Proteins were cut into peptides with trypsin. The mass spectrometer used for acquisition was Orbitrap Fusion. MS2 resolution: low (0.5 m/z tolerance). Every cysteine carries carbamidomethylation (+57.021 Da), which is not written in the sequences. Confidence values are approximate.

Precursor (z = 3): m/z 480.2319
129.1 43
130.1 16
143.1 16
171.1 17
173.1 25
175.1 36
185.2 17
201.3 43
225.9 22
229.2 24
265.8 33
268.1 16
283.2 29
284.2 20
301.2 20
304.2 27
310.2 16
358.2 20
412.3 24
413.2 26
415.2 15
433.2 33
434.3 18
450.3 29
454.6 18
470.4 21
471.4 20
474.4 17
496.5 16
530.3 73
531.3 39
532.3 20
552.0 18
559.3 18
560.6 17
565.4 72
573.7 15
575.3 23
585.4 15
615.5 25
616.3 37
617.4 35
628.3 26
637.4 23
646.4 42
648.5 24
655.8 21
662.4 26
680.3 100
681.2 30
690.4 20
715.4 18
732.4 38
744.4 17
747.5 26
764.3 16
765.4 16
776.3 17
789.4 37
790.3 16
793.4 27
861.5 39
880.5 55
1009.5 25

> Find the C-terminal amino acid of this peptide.
K = lysine.

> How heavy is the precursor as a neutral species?
Subtract 1.00728 from the m/z and multiply the result by 3: 1437.674 Da.

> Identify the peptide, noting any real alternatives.
KGDEESLDDRFK [0.99]

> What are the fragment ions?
{"y3": 450.3, "y4": 565.4, "y5": 680.3, "y6": 793.4, "y7": 880.5, "y8": 1009.5, "y11(2+)": 655.8, "b3": 301.2, "b5": 559.3, "y1-18": 129.1, "y5-18": 662.4, "b6-18": 628.3, "y4(2+) or b3-18": 283.2, "precursor-18(3+)": 474.4, "y5 M+1": 681.2}

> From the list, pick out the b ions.
b3 and b5.

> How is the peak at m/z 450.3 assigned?
The ion at m/z 450.3 is y3, corresponding to the last 3 residues (RFK), charge 1+.

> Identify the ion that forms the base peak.
The signal at m/z 680.3 corresponds to y5, namely the last 5 residues (DDRFK), charge 1+.

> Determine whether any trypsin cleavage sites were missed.
2 found, after K1 and R10.